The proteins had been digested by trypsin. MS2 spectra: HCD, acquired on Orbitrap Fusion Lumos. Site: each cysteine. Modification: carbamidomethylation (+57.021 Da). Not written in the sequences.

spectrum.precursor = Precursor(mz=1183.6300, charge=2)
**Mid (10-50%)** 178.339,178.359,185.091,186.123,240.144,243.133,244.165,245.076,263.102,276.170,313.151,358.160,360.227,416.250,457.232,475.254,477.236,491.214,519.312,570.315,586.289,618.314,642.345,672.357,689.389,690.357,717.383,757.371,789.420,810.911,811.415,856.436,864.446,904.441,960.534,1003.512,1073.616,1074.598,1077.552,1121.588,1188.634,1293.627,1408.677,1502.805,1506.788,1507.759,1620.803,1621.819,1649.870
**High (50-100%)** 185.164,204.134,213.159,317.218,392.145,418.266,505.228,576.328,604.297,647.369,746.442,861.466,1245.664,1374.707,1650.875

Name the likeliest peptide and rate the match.
LVFDEIFKEGDLVDVAGTTIGK [confident, 99%]

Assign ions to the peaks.
185.164 = a2; 186.123 = y2-H2O; 204.134 = y2; 213.159 = b2; 243.133 = internal EI; 245.076 = internal DE; 263.102 = internal FD; 276.170 = internal FK; 317.218 = y3; 358.160 = internal DEI; 360.227 = b3; 392.145 = internal FDE; 418.266 = y4; 475.254 = b4; 491.214 = internal VFDE; 505.228 = internal FDEI; 519.312 = y5; 576.328 = y6; 586.289 = b5-H2O; 604.297 = b5; 647.369 = y7; 689.389 = a6; 717.383 = b6; 746.442 = y8; 810.911 = b14(2+); 811.415 = b14(2+) iso1; 861.466 = y9; 864.446 = b7; 960.534 = y10; 1073.616 = y11; 1077.552 = y20(2+); 1121.588 = b9; 1188.634 = y12; 1245.664 = y13; 1293.627 = b11; 1374.707 = y14; 1502.805 = y15; 1620.803 = b14; 1621.819 = b14 iso1; 1649.870 = y16; 1650.875 = y16 iso1

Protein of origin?
Large ribosomal subunit protein uL3c (RPL3A, Q9SKX4), residues 151 to 172 (shared; other genes: 1).

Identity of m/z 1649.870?
You are looking at y16 at m/z 1649.870, which corresponds to the last 16 residues (FKEGDLVDVAGTTIGK), charge 1+.

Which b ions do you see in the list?
b2, b3, b4, b5, b6, b7, b9, b11 and b14.

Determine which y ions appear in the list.
y2, y3, y4, y5, y6, y7, y8, y9, y10, y11, y12, y13, y14, y15, y16 and y20.